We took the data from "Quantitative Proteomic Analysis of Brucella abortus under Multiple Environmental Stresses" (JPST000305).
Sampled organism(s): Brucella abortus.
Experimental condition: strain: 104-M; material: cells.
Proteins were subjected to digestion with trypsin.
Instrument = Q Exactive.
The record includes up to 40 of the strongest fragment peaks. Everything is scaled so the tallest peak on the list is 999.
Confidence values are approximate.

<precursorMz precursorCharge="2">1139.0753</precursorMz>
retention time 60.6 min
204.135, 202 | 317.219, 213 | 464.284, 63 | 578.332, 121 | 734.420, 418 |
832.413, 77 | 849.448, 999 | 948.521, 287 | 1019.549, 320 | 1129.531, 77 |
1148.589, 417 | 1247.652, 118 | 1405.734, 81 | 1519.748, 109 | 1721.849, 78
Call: LALGGGSSDGGSAVEAVN(deam)GVNFLGK [confident]
Molecular formula: C97H157N27O36 | Theoretical neutral mass: 2276.1285 Da | Share of listed intensity explained: 100% | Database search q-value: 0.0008 | Source protein: Alanine--tRNA ligase (alaS, Q57CU0) | Order not shown by the fragments: L1-S7, S8-D9, S12-A13, G19-V20, G24-K25
Peak identities:
849.448,y8
734.420,y7
1148.589,y11
1019.549,y10
948.521,y9
317.219,y3
204.135,y2
578.332,y5
1247.652,y12
1519.748,y16
1405.734,y14
1721.849,y18
1129.531,b14
832.413,y8-NH3
464.284,y4